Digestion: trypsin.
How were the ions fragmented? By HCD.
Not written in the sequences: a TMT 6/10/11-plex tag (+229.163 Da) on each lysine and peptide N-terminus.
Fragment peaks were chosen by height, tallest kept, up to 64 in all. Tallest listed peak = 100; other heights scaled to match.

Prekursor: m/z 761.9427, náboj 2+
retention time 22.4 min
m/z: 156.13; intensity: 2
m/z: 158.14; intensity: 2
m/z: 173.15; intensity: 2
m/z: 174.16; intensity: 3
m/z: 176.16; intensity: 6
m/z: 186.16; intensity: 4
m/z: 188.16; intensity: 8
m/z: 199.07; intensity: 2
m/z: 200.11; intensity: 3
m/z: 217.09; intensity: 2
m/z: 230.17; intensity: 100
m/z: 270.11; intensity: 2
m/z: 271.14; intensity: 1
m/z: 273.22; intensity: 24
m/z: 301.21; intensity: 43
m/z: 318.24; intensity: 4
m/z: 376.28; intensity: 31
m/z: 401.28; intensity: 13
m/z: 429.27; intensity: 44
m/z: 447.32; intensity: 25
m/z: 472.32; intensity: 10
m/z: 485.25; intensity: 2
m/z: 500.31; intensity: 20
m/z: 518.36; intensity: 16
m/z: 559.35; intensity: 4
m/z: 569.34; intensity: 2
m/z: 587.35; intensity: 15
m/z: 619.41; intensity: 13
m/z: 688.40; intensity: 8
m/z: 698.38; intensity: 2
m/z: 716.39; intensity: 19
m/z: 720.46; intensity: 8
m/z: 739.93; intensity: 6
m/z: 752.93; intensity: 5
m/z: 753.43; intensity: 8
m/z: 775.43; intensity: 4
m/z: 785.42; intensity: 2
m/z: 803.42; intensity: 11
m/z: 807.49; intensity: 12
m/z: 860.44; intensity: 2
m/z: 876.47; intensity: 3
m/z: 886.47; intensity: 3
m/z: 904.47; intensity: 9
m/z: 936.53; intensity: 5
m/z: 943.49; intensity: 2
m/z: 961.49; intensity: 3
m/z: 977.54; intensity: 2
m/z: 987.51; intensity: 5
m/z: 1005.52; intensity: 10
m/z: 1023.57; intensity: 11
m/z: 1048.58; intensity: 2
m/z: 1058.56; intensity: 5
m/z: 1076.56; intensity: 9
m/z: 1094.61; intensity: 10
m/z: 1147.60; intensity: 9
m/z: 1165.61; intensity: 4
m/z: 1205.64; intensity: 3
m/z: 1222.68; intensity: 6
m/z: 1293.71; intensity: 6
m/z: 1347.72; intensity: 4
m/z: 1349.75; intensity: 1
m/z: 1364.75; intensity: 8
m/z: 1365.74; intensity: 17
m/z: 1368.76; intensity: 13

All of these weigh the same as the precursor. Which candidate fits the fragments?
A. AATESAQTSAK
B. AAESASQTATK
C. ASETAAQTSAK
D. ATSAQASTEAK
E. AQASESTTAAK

E, AQASESTTAAK.

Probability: 90%
Fragment assignments:
mz,ion
376.28,y1
447.32,y2
518.36,y3
619.41,y4
720.46,y5
807.49,y6
936.53,y7
1023.57,y8
1094.61,y9
1222.68,y10
301.21,b1
429.27,b2
500.31,b3
587.35,b4
716.39,b5
803.42,b6
904.47,b7
1005.52,b8
1076.56,b9
1147.60,b10
1205.64,y10-NH3
569.34,b4-H2O
698.38,b5-H2O
886.47,b7-H2O
987.51,b8-H2O
1058.56,b9-H2O
273.22,a1
401.28,a2
472.32,a3
559.35,a4
688.40,a5
775.43,a6
876.47,a7
752.93,precursor-H2O²⁺
753.43,precursor-NH3²⁺
199.07,SE-H2O internal
200.11,QA internal
217.09,SE internal
230.17,whole tag